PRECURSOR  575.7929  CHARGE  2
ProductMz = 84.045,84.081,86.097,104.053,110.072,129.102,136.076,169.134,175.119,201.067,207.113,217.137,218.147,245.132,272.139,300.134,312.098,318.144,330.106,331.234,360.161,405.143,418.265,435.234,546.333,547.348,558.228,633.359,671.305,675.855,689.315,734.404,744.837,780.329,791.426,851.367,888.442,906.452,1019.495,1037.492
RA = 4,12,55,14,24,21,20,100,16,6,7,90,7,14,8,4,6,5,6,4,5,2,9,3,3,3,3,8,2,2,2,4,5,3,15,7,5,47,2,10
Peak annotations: 217.14 -> a2; 86.10 -> L/I immonium; 906.45 -> y9; 129.10 -> y1-H2O; 791.43 -> y8; 104.05 -> M immonium; 245.13 -> b2; 84.08 -> K-NH3 immonium; 1037.49 -> y10; 418.27 -> y4; 633.36 -> y6; 218.15 -> y2; 888.44 -> y9-H2O; 360.16 -> b3; 331.23 -> y3; 84.05 -> Q-NH3 immonium; 734.40 -> y7; 405.14 -> int MDGT
Match: LMDGTSQSLAK
Probability: 99%
Mods: none
Calculated monoisotopic mass: 1149.5700 Da
Error: +1.1 ppm
Backbone bonds with an ion: 8 of 10
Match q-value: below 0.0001

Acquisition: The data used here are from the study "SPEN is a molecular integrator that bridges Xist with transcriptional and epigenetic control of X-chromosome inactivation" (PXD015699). The sample analysed here came from Mus musculus. Recorded for this sample: material: nuclear extract; extract: GFP-trap immunoprecipitate. Peptides were generated by digestion with trypsin. Peptides were fragmented with HCD and the spectra were recorded on Q Exactive HF-X.